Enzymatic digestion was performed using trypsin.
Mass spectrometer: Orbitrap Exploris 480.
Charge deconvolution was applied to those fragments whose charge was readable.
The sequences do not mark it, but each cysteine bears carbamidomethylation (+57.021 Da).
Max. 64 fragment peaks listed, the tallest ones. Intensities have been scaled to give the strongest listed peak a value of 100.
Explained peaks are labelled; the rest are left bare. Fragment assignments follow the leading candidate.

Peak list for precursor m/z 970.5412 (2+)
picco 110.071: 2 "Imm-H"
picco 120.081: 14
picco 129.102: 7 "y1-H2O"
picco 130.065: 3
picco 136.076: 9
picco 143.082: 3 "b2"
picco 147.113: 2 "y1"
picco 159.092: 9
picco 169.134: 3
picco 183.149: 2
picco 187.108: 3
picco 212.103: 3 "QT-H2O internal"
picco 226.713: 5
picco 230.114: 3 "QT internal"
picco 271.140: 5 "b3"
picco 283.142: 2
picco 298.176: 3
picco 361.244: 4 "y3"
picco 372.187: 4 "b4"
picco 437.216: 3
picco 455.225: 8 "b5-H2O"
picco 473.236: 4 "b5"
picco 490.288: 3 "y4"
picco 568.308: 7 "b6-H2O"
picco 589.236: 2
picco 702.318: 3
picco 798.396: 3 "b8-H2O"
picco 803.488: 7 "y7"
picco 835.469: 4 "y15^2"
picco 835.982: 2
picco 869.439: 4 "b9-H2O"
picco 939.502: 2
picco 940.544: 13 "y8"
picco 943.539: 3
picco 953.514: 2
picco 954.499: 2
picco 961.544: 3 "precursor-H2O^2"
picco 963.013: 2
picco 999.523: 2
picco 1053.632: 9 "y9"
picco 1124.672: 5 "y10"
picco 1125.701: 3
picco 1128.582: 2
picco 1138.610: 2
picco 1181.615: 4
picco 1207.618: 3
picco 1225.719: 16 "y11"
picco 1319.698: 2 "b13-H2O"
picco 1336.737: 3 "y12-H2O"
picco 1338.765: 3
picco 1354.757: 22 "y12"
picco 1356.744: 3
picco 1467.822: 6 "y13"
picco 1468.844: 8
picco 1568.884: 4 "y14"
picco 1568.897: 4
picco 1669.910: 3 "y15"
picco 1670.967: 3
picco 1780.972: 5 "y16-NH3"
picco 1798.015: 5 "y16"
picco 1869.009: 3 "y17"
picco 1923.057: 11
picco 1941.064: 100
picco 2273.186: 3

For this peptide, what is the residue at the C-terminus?
Residue: lysine (K).

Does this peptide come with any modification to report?
None to report.

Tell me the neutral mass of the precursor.
Taking the proton mass 1.00728 off the m/z and then multiplying by 2 gives 1939.068 Da.

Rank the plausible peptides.
AAQTTIETAIHSLIETLK [0.99]

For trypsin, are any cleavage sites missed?
There are none.

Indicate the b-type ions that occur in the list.
b2, b3, b4 and b5.